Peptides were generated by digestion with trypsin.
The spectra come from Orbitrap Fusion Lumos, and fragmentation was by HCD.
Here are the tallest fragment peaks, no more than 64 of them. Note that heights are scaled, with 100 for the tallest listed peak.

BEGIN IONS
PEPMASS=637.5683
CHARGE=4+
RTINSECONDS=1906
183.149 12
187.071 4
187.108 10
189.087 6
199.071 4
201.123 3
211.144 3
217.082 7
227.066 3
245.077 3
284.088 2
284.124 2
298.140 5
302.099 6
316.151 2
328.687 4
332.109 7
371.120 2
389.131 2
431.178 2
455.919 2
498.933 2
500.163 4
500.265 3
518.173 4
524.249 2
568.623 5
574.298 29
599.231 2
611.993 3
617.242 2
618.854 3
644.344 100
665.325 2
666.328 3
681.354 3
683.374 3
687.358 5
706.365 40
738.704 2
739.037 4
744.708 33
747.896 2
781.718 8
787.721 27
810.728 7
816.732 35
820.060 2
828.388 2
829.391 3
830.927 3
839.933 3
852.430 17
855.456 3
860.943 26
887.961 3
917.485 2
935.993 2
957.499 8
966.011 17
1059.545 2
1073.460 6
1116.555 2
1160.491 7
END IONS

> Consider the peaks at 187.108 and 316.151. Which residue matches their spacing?
The match is glutamate (E): gap 129.043, residue mass 129.043.

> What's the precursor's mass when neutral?
The neutral mass is 2546.244 Da, from (m/z − 1.00728) × 4.

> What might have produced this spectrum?
VSEDGEPIPEEERVPVERPMPR
Confidence: 99%

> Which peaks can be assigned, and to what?
  183.149 internal PI-CO
  187.071 internal GE
  187.108 b2
  189.087 internal SE-CO
  199.071 internal SE-H2O
  211.144 internal PI
  217.082 internal SE
  227.066 internal ED-H2O
  245.077 internal ED
  284.088 internal EDG-H2O
  284.124 internal GEP
  298.140 b3-H2O
  302.099 internal EDG
  316.151 b3
  328.687 y5^2
  332.109 internal SED
  389.131 internal SEDG
  431.178 b4
  455.919 y11^3
  498.933 y12^3
  500.265 y4
  574.298 y14^3
  599.231 b6-H2O
  611.993 y15^3
  617.242 b6
  618.854 y10^2
  644.344 y16^3
  683.374 y11^2
  687.358 y17^3
  706.365 y18^3
  744.708 y19^3
  747.896 y12^2
  787.721 y20^3
  816.732 y21^3
  852.430 y14-NH3^2
  860.943 y14^2
  917.485 y15^2
  957.499 y16-NH3^2
  966.011 y16^2
  1116.555 y19^2

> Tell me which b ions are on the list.
b2, b3, b4 and b6.

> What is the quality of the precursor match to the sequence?
Theoretical m/z = 637.5682, thus error = +0.2 ppm.

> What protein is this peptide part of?
Large ribosomal subunit protein mL46 (CTHT_0026130, G0S6B2, Chaetomium thermophilum), residues 215 to 236.